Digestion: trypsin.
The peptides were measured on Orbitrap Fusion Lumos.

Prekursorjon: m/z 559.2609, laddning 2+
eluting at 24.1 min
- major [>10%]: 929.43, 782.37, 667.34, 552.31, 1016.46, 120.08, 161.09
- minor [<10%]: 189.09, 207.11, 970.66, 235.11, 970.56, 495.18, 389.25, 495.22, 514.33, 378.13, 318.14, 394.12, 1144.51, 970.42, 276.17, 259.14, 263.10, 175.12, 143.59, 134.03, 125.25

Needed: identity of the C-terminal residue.
Arginine [R].

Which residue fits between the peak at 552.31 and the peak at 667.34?
The residue mass of aspartate (D) is 115.03, which matches the gap of 115.03.

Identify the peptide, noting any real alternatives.
TSFDDYITR
Estimated confidence: high, 99%
Competing matches: none close

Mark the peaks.
120.08,F immonium
161.09,a2
175.12,y1
189.09,b2
207.11,int SF-CO
235.11,int SF
259.14,y2-NH3
263.10,int FD
276.17,y2
318.14,b3-H2O
378.13,int FDD
389.25,y3
394.12,int DDY
552.31,y4
667.34,y5
782.37,y6
929.43,y7
1016.46,y8

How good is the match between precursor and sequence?
The m/z should be 559.2617 in theory, so the error is -1.3 ppm.

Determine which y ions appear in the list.
y1, y2, y3, y4, y5, y6, y7 and y8.

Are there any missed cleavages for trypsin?
Zero missed sites.